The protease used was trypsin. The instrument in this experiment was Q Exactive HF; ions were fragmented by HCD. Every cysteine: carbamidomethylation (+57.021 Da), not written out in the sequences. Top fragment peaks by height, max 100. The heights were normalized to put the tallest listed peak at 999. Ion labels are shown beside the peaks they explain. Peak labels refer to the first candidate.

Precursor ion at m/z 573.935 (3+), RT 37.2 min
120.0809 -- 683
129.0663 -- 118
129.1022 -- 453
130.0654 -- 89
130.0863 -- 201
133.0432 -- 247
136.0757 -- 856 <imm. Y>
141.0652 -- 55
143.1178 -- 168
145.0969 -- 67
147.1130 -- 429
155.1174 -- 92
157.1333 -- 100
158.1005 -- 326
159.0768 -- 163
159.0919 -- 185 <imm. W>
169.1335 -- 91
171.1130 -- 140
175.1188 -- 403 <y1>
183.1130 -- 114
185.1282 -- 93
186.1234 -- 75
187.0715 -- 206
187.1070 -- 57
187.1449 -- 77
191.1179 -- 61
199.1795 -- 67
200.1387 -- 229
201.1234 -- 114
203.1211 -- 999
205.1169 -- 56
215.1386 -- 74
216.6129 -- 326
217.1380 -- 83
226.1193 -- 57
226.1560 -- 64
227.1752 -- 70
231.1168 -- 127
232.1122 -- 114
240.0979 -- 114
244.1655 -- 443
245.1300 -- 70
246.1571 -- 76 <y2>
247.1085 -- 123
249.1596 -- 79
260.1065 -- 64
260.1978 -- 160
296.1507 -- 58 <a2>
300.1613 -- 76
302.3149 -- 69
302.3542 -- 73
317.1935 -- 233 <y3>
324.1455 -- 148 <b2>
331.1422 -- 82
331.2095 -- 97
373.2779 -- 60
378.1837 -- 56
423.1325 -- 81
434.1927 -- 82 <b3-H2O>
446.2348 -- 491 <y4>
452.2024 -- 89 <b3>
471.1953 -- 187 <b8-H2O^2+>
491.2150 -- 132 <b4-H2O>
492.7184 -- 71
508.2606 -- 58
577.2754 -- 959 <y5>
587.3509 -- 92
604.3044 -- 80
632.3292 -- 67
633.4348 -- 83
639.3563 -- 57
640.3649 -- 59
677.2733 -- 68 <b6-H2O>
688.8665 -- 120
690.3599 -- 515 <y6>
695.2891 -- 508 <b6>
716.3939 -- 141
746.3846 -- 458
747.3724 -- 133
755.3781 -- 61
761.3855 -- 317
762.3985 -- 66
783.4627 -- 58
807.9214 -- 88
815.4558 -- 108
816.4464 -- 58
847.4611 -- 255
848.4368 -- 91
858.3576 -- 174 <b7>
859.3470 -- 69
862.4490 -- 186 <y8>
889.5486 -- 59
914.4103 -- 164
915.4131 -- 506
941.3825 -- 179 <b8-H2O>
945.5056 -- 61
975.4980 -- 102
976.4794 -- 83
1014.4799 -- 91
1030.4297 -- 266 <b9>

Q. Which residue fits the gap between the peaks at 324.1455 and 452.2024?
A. A gap of 128.0569 fits glutamine (Q), residue mass 128.0586.

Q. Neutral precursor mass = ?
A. Computed: 1718.783 Da. Method: (m/z − 1.00728) × 3.

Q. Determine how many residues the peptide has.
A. Peptide length = 15 residues.

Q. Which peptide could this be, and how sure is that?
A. HWQGGEYTALMEAAR
Match confidence: 99%

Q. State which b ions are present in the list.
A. b2, b3, b6, b7 and b9.